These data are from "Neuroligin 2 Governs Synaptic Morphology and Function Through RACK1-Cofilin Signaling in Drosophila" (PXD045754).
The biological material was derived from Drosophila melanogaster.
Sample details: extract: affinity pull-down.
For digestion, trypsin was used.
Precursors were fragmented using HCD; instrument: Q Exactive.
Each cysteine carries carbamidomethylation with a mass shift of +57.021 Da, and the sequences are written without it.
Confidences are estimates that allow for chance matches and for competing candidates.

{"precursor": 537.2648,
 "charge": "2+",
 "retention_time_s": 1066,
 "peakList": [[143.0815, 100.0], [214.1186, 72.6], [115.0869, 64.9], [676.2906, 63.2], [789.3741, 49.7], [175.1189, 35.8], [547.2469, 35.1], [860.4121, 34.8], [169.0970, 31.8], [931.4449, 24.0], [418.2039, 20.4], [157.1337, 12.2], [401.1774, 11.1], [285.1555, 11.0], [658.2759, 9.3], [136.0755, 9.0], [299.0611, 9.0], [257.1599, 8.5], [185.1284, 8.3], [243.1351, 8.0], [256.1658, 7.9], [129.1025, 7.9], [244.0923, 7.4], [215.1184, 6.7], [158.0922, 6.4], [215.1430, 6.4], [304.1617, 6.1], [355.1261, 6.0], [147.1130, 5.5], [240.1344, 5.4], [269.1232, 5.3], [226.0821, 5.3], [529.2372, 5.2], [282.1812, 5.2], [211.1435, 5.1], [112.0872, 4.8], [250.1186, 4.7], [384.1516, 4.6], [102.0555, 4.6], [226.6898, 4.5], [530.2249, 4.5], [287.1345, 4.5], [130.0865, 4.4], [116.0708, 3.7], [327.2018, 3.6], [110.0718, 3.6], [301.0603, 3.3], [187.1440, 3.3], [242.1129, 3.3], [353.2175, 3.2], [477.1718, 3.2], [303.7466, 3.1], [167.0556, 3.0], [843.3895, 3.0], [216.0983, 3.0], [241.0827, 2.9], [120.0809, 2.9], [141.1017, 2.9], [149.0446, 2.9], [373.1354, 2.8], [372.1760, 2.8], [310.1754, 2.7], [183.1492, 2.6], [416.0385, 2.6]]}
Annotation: {"102.0555": "immonium E", "112.0872": "immonium R-NH3", "115.0869": "a2", "143.0815": "b2", "157.1337": "internal-AL-CO", "158.0922": "y1-NH3", "175.1189": "y1", "185.1284": "internal-AL", "214.1186": "b3", "216.0983": "internal-EN-CO", "226.0821": "internal-EN-H2O", "243.1351": "internal-LE", "244.0923": "internal-EN", "256.1658": "internal-AAL", "257.1599": "a4", "285.1555": "b4", "287.1345": "y2-NH3", "304.1617": "y2", "327.2018": "internal-AAAL", "355.1261": "internal-EEN-H2O", "372.1760": "internal-LEE", "373.1354": "internal-EEN", "401.1774": "y3-NH3", "418.2039": "y3", "529.2372": "y4-H2O", "530.2249": "y4-NH3", "547.2469": "y4", "658.2759": "y5-H2O", "676.2906": "y5", "789.3741": "y6", "843.3895": "y7-NH3", "860.4121": "y7", "931.4449": "y8"}
Match: AAAALEENER
Reliability: very strong
PTMs: none; Elemental formula: C43H72N14O18; Cleavages seen: 8 of 9; Residues whose order the peaks leave open: none